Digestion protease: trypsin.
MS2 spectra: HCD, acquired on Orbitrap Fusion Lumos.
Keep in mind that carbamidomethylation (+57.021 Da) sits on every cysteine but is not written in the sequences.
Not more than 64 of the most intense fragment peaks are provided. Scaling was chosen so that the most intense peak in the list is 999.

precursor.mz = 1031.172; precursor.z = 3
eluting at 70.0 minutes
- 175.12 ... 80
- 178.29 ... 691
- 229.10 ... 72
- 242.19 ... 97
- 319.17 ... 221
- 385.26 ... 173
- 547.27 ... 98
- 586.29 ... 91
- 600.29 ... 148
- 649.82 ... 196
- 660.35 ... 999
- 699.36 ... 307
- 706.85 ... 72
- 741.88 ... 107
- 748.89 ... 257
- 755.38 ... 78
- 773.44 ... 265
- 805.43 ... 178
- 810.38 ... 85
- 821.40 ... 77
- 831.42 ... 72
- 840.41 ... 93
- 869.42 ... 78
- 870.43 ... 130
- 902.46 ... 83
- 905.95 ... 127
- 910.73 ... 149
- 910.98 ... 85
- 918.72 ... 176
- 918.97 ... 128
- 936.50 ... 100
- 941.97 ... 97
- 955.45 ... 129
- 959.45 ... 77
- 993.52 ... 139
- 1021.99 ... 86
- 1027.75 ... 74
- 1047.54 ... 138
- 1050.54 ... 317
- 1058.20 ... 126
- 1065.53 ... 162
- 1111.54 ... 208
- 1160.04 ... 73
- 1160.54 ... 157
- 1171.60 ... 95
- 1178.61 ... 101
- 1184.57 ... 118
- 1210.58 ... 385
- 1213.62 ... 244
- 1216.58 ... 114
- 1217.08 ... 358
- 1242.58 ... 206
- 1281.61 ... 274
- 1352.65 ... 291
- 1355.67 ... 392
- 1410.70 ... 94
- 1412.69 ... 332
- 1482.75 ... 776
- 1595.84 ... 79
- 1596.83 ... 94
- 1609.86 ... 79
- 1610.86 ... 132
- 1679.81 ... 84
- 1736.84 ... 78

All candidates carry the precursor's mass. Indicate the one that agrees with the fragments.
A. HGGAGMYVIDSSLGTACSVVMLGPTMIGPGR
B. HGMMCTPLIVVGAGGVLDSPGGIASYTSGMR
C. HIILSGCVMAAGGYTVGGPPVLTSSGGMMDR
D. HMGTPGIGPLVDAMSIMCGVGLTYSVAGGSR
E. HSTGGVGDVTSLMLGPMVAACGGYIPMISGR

HSTGGVGDVTSLMLGPMVAACGGYIPMISGR, listed as E. The b and y ion matches total 2 for A, 1 for B, 2 for C, 2 for D and 24 for E.

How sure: 0.99
Assigned peaks:
660.35  y6
1355.67  b14
1210.58  y11
1412.69  b15
1050.54  y10
1352.65  y13
1281.61  y12
773.44  y7
319.17  y3
1111.54  b12
1242.58  b13
1160.54  b24^2+ isotope
993.52  y9
870.43  b18^2+
905.95  b19^2+
1216.58  b25^2+
936.50  y8
547.27  b12-H2O^2+
840.41  y16^2+
810.38  b9
1679.81  y16
175.12  y1
755.38  b16^2+
1736.84  y17
1160.04  b24^2+
706.85  b15^2+
229.10  PM internal